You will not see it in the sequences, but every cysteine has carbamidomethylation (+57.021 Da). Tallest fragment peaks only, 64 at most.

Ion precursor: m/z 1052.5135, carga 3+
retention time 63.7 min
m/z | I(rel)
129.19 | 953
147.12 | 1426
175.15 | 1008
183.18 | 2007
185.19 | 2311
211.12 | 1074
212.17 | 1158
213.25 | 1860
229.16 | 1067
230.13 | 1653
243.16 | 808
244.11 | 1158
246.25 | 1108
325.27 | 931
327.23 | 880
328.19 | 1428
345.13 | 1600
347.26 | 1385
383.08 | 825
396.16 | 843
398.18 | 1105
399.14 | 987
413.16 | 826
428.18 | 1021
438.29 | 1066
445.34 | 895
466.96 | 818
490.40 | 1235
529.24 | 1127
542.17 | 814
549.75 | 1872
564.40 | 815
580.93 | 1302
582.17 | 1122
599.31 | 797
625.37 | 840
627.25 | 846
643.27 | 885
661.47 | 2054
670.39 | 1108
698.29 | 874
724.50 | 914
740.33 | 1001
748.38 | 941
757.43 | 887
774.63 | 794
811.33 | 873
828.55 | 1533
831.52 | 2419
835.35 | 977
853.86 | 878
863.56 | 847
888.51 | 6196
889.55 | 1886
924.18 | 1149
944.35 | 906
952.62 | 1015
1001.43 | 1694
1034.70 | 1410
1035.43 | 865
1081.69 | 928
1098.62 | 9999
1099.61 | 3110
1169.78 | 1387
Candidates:
  IVDSNNNAQQNNTQTQDTAPLGGLGNE(me)TVK | fairly confident, 90%
Theoretical neutral mass: 3154.5127 Da; Share of listed intensity explained: 56%; From protein: Uncharacterized protein (SPN3US_0022, G5DEB5); Precursor neutral mass: 3154.519 Da; Order taken from the database: I1-V2, S4-N5, N7-A8, Q9-T18, G25-N26
Matched peaks:
y1 147.12
y2 246.25
y3 347.26
y4 490.40
y6 661.47
y7 774.63
y8 831.52
y9 888.51
y10 1001.43
y11 1098.62
y12 1169.78
b2 213.25
b3 328.19
b5 529.24
b6 643.27
b8 828.55
y1-H2O 129.19
y2-NH3 229.16
y11-NH3 1081.69
b6-H2O 625.37
b7-NH3 740.33
b8-NH3 811.33
a2 185.19
b7 or y15^2 757.43
y9+i 889.55
y11+i 1099.61

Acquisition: Organism: Salmonella phage SPN3US. Sample conditions: material: cells; medium: M9CA medium with glucose. The peptides come from proteins digested with trypsin. Instrument | Orbitrap Fusion Lumos. Fragment tolerance: 0.5 m/z.